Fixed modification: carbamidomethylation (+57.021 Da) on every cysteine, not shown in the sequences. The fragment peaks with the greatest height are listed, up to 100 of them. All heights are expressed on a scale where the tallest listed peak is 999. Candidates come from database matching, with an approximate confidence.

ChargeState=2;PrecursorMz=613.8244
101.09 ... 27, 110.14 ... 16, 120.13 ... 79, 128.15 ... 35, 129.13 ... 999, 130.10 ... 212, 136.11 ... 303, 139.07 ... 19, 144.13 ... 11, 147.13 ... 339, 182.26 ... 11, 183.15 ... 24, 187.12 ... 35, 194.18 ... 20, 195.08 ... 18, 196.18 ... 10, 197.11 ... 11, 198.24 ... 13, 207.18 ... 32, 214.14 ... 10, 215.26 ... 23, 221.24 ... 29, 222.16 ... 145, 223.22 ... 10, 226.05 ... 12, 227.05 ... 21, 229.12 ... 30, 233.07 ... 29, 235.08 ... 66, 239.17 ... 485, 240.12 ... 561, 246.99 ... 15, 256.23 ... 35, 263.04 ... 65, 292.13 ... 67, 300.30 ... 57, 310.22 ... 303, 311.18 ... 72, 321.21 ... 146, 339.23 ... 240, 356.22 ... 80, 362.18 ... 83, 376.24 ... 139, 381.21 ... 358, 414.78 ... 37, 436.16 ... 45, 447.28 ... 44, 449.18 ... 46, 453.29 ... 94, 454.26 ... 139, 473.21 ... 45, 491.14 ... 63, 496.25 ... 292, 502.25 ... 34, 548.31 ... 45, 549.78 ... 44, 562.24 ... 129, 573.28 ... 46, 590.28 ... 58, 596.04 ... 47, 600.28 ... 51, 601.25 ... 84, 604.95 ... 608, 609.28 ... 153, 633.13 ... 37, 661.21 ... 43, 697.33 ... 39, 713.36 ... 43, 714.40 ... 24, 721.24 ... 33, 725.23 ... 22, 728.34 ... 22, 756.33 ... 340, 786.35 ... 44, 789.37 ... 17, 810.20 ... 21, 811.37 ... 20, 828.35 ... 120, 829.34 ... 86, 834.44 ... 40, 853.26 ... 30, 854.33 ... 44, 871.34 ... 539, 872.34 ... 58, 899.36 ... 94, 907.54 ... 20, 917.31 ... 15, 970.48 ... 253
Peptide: QKVDFIDAYK
Confidence: high, 99%
Molecular formula: C57H87N13O17; Calculated monoisotopic mass: 1225.6343 Da; Cleavages seen: 9 of 9; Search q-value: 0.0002
Annotated peaks:
  147.13 y1
  310.22 y2
  381.21 y3
  496.25 y4
  609.28 y5
  756.33 y6
  871.34 y7
  436.16 y7^2
  970.48 y8
  549.78 y9^2
  356.22 b3
  129.13 y1-H2O
  292.13 y2-H2O
  854.33 y7-NH3
  239.17 b2-H2O
  240.12 b2-NH3
  339.23 b3-NH3
  453.29 b4-H2O
  454.26 b4-NH3
  600.28 b5-H2O
  601.25 b5-NH3
  713.36 b6-H2O
  828.35 b7-H2O
  899.36 b8-H2O
  101.09 a1
  229.12 a2
  590.28 a5
  604.95 parent-H2O^2
  120.13 Imm-F
  136.11 Imm-Y
  872.34 y7 isotope

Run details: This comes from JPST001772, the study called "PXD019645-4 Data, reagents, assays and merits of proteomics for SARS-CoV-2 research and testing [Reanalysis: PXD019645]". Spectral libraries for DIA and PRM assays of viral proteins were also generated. Proteins were cut into peptides with trypsin. Run on Orbitrap Fusion Lumos. The fragment scans are low resolution (about ±0.5 m/z).